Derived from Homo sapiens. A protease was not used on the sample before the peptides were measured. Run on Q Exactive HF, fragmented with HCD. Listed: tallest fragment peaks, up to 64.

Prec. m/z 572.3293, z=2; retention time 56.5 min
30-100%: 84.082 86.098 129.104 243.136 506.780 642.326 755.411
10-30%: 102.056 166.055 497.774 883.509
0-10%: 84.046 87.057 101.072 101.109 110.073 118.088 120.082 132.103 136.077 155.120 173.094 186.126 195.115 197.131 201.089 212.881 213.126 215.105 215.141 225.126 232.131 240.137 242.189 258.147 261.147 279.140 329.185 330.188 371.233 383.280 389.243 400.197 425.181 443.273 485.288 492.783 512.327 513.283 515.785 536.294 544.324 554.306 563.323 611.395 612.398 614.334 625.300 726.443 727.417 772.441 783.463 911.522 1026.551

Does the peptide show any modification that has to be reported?
No, nothing to report.

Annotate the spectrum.
132.10 -> y1 +L | 261.15 -> y2 +E | 389.24 -> y3 +K | 400.20 -> b3 +REN | 513.28 -> b4 +L | 642.33 -> b5 +E | 755.41 -> b6 +L | 883.51 -> b7 +K | 506.78 -> b8(2+) +E | 243.14 -> y2-H2O | 371.23 -> y3-H2O | 726.44 -> y6-H2O | 625.30 -> b5-NH3 | 497.77 -> b8-H2O(2+) | 485.29 -> a4 | 614.33 -> a5 | 727.42 -> a6 | 563.32 -> parent-H2O(2+) | 240.14 -> internal KE-H2O | 242.19 -> internal LK | 258.15 -> internal KE | 84.05 -> E-H2O immonium | 84.08 -> K-NH3 immonium | 86.10 -> L/I immonium | 87.06 -> N immonium | 101.11 -> K immonium | 102.06 -> E immonium

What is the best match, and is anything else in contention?
#1 RENLELKEL: very high

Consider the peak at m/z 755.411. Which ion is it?
m/z 755.411 represents b6, namely the first 6 residues (RENLEL), charge 1+.

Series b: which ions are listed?
b3, b4, b5, b6, b7 and b8.